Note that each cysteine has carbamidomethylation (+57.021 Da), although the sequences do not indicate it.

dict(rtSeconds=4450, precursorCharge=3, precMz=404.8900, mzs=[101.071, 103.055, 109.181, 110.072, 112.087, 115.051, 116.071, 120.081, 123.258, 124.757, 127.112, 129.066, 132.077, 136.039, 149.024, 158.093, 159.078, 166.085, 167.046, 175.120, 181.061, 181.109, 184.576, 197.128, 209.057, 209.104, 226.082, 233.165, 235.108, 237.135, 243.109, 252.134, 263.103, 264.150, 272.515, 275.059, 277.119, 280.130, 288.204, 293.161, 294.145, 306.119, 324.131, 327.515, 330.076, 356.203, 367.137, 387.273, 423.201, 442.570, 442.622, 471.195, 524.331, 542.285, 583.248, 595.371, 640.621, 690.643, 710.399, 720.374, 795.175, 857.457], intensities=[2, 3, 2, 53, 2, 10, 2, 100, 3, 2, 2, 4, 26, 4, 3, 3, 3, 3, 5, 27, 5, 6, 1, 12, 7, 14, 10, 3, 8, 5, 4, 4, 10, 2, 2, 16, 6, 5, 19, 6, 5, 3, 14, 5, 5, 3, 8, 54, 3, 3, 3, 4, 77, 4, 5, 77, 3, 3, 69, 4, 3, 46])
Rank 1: NQIFDAHVIR
Reliability: secure
Also possible: nothing close
Error: +5.8 ppm | Backbone bonds with an ion: 8 of 9 | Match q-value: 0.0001 | From protein: Efflux transporter, RND family, MFP subunit (HMPREF9195_01094, A0AA87TF36) | Position in protein: 118-127 | Neutral mass: 1211.648 Da | Order not shown by the fragments: N1-Q2
Peak labels: 101.071 -> immonium Q | 110.072 -> immonium H | 112.087 -> immonium R-NH3 | 120.081 -> immonium F | 158.093 -> y1-NH3 | 175.120 -> y1 | 181.109 -> AH-CO internal | 209.104 -> AH internal | 226.082 -> b2-NH3 | 235.108 -> FD-CO internal | 237.135 -> HV internal | 243.109 -> b2 | 263.103 -> FD internal | 288.204 -> y2 | 324.131 -> DAH internal | 387.273 -> y3 | 423.201 -> DAHV internal | 524.331 -> y4 | 595.371 -> y5 | 710.399 -> y6 | 857.457 -> y7

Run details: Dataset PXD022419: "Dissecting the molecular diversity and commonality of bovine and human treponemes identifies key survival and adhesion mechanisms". The sample: organism: Treponema sp. T19; material: cell pellet. Digested with trypsin. Instrument of acquisition: Q Exactive.